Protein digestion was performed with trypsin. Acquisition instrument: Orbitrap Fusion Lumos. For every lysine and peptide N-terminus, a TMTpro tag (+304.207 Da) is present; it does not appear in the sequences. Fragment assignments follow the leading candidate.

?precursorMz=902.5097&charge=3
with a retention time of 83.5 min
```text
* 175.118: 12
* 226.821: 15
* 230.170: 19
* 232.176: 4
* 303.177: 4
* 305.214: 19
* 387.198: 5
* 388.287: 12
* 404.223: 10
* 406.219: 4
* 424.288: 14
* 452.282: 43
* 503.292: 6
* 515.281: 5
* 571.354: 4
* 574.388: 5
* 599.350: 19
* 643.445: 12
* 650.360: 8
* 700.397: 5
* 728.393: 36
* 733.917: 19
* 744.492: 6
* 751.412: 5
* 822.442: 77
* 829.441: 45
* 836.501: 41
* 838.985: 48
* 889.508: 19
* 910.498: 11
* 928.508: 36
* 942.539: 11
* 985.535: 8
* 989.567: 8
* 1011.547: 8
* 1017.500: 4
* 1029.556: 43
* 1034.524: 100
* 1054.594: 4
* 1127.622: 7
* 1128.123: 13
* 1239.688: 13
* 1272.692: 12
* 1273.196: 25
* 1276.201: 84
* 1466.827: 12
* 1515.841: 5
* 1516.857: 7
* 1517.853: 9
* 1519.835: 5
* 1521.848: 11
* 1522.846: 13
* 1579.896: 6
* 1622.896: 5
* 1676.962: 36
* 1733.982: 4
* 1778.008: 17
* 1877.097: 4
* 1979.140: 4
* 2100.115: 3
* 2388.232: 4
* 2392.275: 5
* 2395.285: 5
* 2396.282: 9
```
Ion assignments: 175.118 y1 +R | 303.177 y2 +Q | 404.223 y3 +T | 503.292 y4 +V | 650.360 y5 +F | 751.412 y6 +T | 822.442 y7 +A | 1034.524 y9 +PD | 1466.827 y10 +K | 733.917 y10++ | 1579.896 y11 +I | 1676.962 y12 +P | 838.985 y12++ | 1778.008 y13 +T | 889.508 y13++ | 989.567 y15++ +TV | 1127.622 y17++ +FE | 452.282 b1 +F | 599.350 b2 +F | 728.393 b3 +E | 829.441 b4 +T | 928.508 b5 +V | 1029.556 b6 +T | 1239.688 b8 +PI | 836.501 b9++ +K | 942.539 b11++ +PD | 387.198 y3-NH3 | 1017.500 y9-NH3 | 910.498 b5-H2O | 1011.547 b6-H2O | 424.288 a1 | 571.354 a2 | 700.397 a3 | 643.445 internal-PIK | 744.492 internal-TPIK | 305.214 whole tag | 1128.123 y17++ M+1
Possible sequences:
#1 FFETVTPIKPDATFVTQR: 0.99
PTMs: only the fixed ones; Mass error: -0.5 ppm; Intensity explained: 73%; Bond coverage: 16 of 17; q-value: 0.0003